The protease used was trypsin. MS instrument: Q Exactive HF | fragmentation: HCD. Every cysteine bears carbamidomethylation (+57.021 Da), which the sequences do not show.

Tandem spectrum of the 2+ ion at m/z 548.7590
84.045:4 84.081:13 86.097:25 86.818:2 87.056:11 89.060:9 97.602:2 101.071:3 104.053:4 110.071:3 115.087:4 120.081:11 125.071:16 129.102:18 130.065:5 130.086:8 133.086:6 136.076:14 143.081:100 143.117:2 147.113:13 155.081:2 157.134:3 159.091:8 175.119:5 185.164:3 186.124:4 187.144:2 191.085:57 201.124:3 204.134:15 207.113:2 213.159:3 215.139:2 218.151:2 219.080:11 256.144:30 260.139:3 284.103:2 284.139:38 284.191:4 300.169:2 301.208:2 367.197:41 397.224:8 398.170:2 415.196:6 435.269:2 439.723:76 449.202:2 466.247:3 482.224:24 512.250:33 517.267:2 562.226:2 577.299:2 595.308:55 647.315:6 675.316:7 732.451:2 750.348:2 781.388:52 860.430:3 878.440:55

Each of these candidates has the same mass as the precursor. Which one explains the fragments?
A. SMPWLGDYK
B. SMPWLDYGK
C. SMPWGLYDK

B, i.e. SMPWLDYGK.

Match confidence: 99%
Interpreted peaks: 147.113 is y1 +K, 204.134 is y2 +G, 367.197 is y3 +Y, 482.224 is y4 +D, 595.308 is y5 +L, 781.388 is y6 +W, 878.440 is y7 +P, 439.723 is y7^2+, 219.080 is b2 +SM, 129.102 is y1-H2O, 130.086 is y1-NH3, 186.124 is y2-H2O, 577.299 is y5-H2O, 860.430 is y7-H2O, 191.085 is a2, 256.144 is PW-CO internal, 284.139 is PW internal, 300.169 is WL internal, 397.224 is PWL internal, 415.196 is WLD internal, 449.202 is LDYG internal, 512.250 is PWLD internal, 675.316 is PWLDY internal, 84.081 is imm K-NH3, 86.097 is imm L/I, 104.053 is imm M, 136.076 is imm Y, 159.091 is imm W